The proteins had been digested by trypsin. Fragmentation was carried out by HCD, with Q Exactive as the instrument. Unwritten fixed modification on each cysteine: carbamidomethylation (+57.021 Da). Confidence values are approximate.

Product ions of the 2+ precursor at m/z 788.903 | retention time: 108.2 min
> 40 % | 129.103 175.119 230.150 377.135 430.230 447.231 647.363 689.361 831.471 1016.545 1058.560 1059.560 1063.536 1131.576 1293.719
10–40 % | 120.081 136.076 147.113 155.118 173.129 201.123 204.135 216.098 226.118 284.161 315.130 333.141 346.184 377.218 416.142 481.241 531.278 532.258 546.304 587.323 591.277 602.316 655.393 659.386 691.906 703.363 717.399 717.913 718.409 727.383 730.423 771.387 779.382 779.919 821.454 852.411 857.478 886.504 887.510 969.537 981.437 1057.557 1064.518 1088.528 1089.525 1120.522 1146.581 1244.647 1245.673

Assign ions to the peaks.
175.119 y1 +R, 346.184 y4 +GGG, 447.231 y5 +T, 546.304 y6 +V, 659.386 y7 +L, 730.423 y8 +A, 831.471 y9 +T, 1016.545 y11 +GQ, 1131.576 y12 +D, 333.141 b4, 315.130 b4-18, 216.098 int TGG

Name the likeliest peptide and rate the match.
  SSASLDGQTALVTGGGR [0.99]

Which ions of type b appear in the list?
b4.

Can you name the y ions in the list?
y1, y4, y5, y6, y7, y8, y9, y11 and y12.